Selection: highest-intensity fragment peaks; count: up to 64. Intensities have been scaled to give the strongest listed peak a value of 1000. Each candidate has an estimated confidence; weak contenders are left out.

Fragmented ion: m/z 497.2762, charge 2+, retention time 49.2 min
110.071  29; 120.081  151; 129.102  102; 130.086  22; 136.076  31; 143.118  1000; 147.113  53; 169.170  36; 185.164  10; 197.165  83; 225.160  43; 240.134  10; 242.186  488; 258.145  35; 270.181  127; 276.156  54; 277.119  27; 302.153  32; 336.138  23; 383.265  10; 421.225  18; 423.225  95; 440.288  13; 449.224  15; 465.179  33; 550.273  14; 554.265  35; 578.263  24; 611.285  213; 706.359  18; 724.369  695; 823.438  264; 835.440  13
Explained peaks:
120.081	immonium F
129.102	y1-H2O
130.086	y1-NH3
143.118	a1
147.113	y1
242.186	a2
258.145	y2-H2O
270.181	b2
276.156	y2
277.119	int(FE)
302.153	int(IGM)
336.138	int(GMF)
383.265	b3
423.225	y3
440.288	b4
449.224	int(IGMF)
465.179	int(GMFE)
554.265	y4
611.285	y5
706.359	y6-H2O
724.369	y6
823.438	y7
Proposed sequence: (+57.02)-IVIGMFEK (prob. 85%)
Modified residues: carbamidomethylation on the N-terminus
Formula: C46H76N10O12S
Backbone bonds with an ion: 7 of 7
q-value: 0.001
Neutral mass: 992.538 Da
Order not fixed by the main ion series: none

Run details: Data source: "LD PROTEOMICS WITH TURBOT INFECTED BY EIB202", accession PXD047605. The sample is from Scophthalmus maximus. Sample details: material: liver lipid droplets; time: 48 hours post-injection; treatment: PBS injection (control). Digest: trypsin. Data were collected with HCD fragmentation on Q Exactive HF.